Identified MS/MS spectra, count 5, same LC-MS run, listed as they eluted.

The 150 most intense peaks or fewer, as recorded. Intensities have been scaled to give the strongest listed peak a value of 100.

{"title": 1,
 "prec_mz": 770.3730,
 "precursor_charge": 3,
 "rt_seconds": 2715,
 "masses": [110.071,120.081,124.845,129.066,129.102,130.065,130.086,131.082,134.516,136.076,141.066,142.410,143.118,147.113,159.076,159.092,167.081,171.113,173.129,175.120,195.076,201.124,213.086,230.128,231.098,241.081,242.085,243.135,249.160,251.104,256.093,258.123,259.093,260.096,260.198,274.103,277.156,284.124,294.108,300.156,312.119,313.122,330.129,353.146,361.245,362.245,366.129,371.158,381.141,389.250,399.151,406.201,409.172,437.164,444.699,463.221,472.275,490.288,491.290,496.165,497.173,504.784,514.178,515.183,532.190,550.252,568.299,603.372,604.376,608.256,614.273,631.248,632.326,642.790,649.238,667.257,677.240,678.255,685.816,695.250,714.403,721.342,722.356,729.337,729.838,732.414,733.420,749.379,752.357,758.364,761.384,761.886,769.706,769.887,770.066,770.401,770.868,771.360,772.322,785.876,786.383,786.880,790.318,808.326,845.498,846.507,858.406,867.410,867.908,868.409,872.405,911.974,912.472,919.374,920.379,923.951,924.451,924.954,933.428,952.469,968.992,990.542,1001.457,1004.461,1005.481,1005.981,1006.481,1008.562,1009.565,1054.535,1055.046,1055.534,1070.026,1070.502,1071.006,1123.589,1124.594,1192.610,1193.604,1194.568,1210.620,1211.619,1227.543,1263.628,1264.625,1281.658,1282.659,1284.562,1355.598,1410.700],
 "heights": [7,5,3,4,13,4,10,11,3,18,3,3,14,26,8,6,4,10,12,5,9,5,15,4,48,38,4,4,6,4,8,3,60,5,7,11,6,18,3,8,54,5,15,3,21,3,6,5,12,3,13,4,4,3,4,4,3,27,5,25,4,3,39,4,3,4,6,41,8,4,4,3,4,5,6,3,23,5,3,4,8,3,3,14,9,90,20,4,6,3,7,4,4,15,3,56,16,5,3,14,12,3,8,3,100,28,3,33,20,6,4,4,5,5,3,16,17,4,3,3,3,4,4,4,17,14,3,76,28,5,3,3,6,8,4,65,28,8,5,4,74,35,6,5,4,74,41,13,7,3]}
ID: GLEYLYLSVHDEDRDDLTR (prob. 0.90)
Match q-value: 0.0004
Peaks accounted for: y1 (175.120) | y3 (389.250) | y11 2+ (685.816) | y12 2+ (729.337) | y13 2+ (785.876) | y14 2+ (867.410) | y15 2+ (923.951) | y16 2+ (1005.481) | b2 (171.113) | b3 (300.156) | b4 (463.221) | y8-H2O (1001.457) | y14-H2O 2+ (858.406) | a2 (143.118) | immonium H (110.071) | immonium Y (136.076) | y12 2+ isotope (729.838) | y13 2+ isotope (786.383) | y13 2+ 2nd isotope (786.880) | y14 2+ isotope (867.908) | y14 2+ 2nd isotope (868.409) | y15 2+ isotope (924.451) | y15 2+ 2nd isotope (924.954) | y16 2+ isotope (1005.981) | y16 2+ 2nd isotope (1006.481)
Another precursor seems to contribute: EEASDYLELETIK, 2+, precursor 770.38. Ions: y1 (147.113) | b2 (259.093) | y2 (260.198) | b3 (330.129) | y3 (361.245) | y4 (490.288) | b5 (532.190) | y5 (603.372) | b6 (695.250) | y6 (732.414) | y7 (845.498) | y8 (1008.562) | y9 (1123.589) | y10 (1210.620) | y11 (1281.658) | y12 (1410.700)

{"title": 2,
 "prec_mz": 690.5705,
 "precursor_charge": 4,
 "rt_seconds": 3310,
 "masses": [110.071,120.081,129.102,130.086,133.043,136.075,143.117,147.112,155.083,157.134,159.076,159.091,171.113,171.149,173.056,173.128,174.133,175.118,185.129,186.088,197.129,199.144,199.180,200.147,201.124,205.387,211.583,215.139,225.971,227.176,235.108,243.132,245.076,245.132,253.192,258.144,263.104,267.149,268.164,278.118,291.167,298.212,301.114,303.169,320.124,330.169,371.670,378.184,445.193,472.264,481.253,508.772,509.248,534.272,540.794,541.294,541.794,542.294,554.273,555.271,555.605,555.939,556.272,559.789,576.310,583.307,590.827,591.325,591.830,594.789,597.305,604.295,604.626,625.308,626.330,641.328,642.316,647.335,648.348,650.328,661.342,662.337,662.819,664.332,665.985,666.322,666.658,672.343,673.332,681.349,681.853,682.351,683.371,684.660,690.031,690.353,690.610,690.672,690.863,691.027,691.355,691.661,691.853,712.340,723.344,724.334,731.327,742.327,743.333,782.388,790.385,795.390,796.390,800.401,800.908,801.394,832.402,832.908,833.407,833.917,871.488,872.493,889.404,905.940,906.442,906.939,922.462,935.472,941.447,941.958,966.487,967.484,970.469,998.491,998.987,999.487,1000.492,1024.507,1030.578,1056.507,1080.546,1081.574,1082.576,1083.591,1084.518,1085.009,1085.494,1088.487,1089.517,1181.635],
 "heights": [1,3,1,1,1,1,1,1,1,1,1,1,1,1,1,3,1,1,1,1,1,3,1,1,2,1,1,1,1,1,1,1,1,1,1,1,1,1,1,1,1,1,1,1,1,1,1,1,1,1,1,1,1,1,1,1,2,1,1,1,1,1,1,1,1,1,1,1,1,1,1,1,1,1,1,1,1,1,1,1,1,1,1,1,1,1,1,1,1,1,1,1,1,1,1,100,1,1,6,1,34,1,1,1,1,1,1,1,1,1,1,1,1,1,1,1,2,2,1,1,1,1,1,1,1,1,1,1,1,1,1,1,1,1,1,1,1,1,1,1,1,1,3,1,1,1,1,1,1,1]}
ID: SLEDFGDGGAFPEIHVAQFPHEM[+15.9949]GR (prob. 0.99)
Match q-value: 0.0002
Peaks accounted for: y1 (175.118) | y6 (742.327) | y6 2+ (371.670) | y7 (889.404) | y9 (1088.487) | y11 2+ (662.819) | y14 2+ (832.402) | y14 3+ (555.271) | y15 2+ (905.940) | y15 3+ (604.295) | y16 2+ (941.447) | y18 2+ (998.491) | y18 3+ (665.985) | y20 2+ (1084.518) | y20 3+ (723.344) | b2 (201.124) | b3 (330.169) | b4 (445.193) | y6-H2O (724.334) | y14-CH4SO 2+ (800.401) | y18-CH4SO 2+ (966.487) | a2 (173.128) | internal GGA (186.088) | internal DGGA (301.114) | internal DFG (320.124) | internal PEIHV (576.310) | immonium H (110.071) | immonium F (120.081) | a2 isotope (174.133) | y14 3+ isotope (555.605) | y14 3+ 2nd isotope (555.939) | y14 3+ 3rd isotope (556.272) | y15 3+ isotope (604.626) | y18 3+ isotope (666.322) | y18 3+ 2nd isotope (666.658) | y6 isotope (743.333) | y14-CH4SO 2+ isotope (800.908) | y14 2+ isotope (832.908) | y14 2+ 2nd isotope (833.407) | y18 2+ isotope (998.987) | y18 2+ 2nd isotope (999.487)

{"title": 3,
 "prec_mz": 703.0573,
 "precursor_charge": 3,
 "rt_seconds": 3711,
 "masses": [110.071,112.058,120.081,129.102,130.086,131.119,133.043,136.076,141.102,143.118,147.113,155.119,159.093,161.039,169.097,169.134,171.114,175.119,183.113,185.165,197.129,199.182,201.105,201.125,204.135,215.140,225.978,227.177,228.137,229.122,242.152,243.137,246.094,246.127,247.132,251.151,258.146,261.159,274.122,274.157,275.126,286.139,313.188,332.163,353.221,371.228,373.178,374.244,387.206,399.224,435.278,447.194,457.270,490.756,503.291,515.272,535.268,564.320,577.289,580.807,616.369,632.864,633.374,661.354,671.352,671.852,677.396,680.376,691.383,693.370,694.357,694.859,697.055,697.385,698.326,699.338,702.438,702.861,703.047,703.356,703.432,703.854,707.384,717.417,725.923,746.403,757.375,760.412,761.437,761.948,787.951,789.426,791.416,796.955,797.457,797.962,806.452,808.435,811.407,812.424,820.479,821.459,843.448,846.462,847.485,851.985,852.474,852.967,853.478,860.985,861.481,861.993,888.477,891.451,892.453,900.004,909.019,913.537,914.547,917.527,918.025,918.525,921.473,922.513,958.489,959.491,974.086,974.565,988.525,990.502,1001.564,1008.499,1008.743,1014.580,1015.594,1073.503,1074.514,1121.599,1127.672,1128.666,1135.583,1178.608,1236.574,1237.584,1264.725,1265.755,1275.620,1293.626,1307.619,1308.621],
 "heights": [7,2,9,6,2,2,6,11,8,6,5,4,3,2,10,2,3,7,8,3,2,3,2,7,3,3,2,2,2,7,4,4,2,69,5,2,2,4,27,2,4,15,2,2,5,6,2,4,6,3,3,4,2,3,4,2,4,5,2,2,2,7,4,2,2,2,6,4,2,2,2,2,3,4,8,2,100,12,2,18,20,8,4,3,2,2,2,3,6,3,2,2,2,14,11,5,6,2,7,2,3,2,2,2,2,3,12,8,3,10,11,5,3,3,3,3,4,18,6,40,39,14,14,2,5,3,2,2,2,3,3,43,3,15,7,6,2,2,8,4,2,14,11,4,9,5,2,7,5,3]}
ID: C[+57.0215]ILQAASVHLTPVTLELGGK (prob. 0.99)
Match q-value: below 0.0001
Peaks accounted for: y1 (147.113) | y2 (204.135) | y3 (261.159) | y4 (374.244) | y5 (503.291) | y6 (616.369) | y7 (717.417) | y9 (913.537) | y9 2+ (457.270) | y10 (1014.580) | y11 (1127.672) | y12 (1264.725) | y12 2+ (632.864) | y14 2+ (725.923) | y15 2+ (761.437) | y16 2+ (796.955) | y17 2+ (860.985) | y18 2+ (917.527) | b2 (274.122) | b3 (387.206) | b4 (515.272) | b8 (843.448) | b9 2+ (490.756) | b14 2+ (746.403) | y1-H2O (129.102) | y1-NH3 (130.086) | y5-H2O 2+ (243.137) | y16-H2O 2+ (787.951) | y17-H2O 2+ (851.985) | y17-NH3 2+ (852.474) | y18-NH3 2+ (909.019) | a1 (133.043) | a2 (246.127) | prec-H2O 3+ (697.055) | prec-NH3 3+ (697.385) | internal LG-CO (143.118) | internal PV-CO (169.134) | internal LG (171.114) | internal VT-H2O (183.113) | internal PV (197.129) | internal IL-CO (199.182) | internal VT (201.125) | internal LT (215.140) | internal IL (227.177) | internal LGG (228.137) | internal LQ (242.152) | internal HL (251.151) | internal ASV (258.146) | internal LQA (313.188) | immonium H (110.071) | a2 isotope (247.132) | b2 isotope (275.126) | y16 2+ isotope (797.457) | y16 2+ 2nd isotope (797.962) | y17 2+ isotope (861.481) | y9 isotope (914.547) | y18 2+ isotope (918.025) | y18 2+ 2nd isotope (918.525) | y11 isotope (1128.666)
Another precursor seems to contribute: LDGLSDEIEFLR, 2+, precursor 703.86. Ions: y1 (175.119) | b3 (286.139) | b4 (399.224) | y5 (677.396) | y7 (921.473) | y8 (1008.499) | y10 (1178.608)

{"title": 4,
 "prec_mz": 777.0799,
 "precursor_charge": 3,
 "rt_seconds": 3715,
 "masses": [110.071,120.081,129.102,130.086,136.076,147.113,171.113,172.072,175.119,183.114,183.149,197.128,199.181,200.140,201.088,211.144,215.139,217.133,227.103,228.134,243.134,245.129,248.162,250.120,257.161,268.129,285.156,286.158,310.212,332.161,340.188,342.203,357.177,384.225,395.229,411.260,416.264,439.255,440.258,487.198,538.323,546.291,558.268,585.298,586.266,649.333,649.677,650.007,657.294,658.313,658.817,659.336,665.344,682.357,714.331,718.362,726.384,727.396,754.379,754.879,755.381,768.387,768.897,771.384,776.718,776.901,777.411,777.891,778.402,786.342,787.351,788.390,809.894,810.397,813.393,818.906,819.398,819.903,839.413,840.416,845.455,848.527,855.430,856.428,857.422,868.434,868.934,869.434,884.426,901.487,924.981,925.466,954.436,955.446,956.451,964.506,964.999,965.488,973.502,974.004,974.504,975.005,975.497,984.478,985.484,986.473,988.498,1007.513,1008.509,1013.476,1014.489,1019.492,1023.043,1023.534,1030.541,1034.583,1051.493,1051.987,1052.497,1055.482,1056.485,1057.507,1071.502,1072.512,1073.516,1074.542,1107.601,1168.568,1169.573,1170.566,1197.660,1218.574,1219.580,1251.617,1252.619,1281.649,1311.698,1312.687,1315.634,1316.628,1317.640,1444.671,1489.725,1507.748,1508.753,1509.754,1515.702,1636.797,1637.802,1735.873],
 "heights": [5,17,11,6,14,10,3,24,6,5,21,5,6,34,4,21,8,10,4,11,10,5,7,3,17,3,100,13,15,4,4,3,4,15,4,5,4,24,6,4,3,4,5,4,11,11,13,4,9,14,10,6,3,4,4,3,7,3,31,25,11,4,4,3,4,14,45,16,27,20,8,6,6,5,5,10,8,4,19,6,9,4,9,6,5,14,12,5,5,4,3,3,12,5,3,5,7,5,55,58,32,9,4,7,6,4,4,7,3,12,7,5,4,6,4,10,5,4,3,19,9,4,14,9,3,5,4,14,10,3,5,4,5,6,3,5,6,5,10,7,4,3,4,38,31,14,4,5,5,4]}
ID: NGLVPIVEPEILTDGNHDLQR (prob. 0.99)
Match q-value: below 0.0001
Peaks accounted for: y1 (175.119) | y3 (416.264) | y7 (839.413) | y8 (954.436) | y9 (1055.482) | y10 (1168.568) | y11 (1281.649) | y13 (1507.748) | y13 2+ (754.379) | y14 (1636.797) | y14 2+ (818.906) | y15 (1735.873) | y15 2+ (868.434) | y16 2+ (924.981) | y17 2+ (973.502) | y18 2+ (1023.043) | y18 3+ (682.357) | b2 (172.072) | b3 (285.156) | b4 (384.225) | y13-H2O (1489.725) | y14-H2O 2+ (809.894) | y17-H2O 2+ (964.506) | y17-NH3 2+ (964.999) | b3-NH3 (268.129) | a3 (257.161) | internal GL (171.113) | internal PI-CO (183.149) | internal VP (197.128) | internal PI (211.144) | internal LT (215.139) | internal EP (227.103) | internal EI (243.134) | internal LVP (310.212) | internal PEI (340.188) | internal IVE (342.203) | internal DLQ (357.177) | internal PIVE (439.255) | immonium H (110.071) | b3 isotope (286.158) | internal PIVE isotope (440.258) | y13 2+ isotope (754.879) | y13 2+ 2nd isotope (755.381) | y14-H2O 2+ isotope (810.397) | y7 isotope (840.416) | y15 2+ isotope (868.934) | y15 2+ 2nd isotope (869.434) | y8 isotope (955.446) | y8 2nd isotope (956.451) | y17 2+ isotope (974.004) | y17 2+ 2nd isotope (974.504) | y17 2+ 3rd isotope (975.005) | y9 isotope (1056.485) | y10 isotope (1169.573) | y13 isotope (1508.753) | y13 2nd isotope (1509.754) | y14 isotope (1637.802)
Another precursor seems to contribute: NLPGGM[+15.9949]QVAEPFSEEAM[+15.9949]LFTK, 3+, precursor 776.70. Ions: y1 (147.113) | b2 (228.134) | y2 (248.162) | y3 (395.229) | b6 (586.266) | y6 (726.384) | b8 (813.393) | y7 (855.430) | b9 (884.426) | y8 (984.478) | b10 (1013.476) | y9 (1071.502) | y10 (1218.574) | y12 (1444.671) | y13 (1515.702)

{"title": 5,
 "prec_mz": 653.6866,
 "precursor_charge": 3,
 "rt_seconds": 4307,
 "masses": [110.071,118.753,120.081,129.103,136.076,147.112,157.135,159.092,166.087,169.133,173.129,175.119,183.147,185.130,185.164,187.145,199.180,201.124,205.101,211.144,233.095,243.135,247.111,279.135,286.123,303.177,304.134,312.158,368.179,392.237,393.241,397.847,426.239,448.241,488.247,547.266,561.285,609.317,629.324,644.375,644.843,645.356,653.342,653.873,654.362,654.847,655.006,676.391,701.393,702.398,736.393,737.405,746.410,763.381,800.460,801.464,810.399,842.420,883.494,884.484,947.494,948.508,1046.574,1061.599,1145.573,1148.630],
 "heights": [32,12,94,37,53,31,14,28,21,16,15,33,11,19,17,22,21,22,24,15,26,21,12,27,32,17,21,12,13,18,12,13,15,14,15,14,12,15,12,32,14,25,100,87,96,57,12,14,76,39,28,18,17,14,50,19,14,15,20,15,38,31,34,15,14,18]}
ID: MTAIAPNLTVM[+15.9949]VGELVGAR (prob. 0.99)
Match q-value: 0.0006
Peaks accounted for: y1 (175.119) | y3 (303.177) | y6 (644.375) | y7 (701.393) | y8 (800.460) | y9 (947.494) | y10 (1046.574) | y14 2+ (736.393) | b2 (233.095) | b3 (304.134) | b5 (488.247) | y9-CH4SO (883.494) | b3-H2O (286.123) | a2 (205.101) | y7 isotope (702.398) | y8 isotope (801.464)

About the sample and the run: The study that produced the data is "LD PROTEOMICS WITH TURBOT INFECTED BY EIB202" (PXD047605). The material is from Scophthalmus maximus. Conditions of this sample: material: liver lipid droplets; time: 48 hours post-injection; treatment: PBS injection (control). Peptides were produced with trypsin as the protease. The measurements used Q Exactive HF as the mass spectrometer and HCD for fragmentation.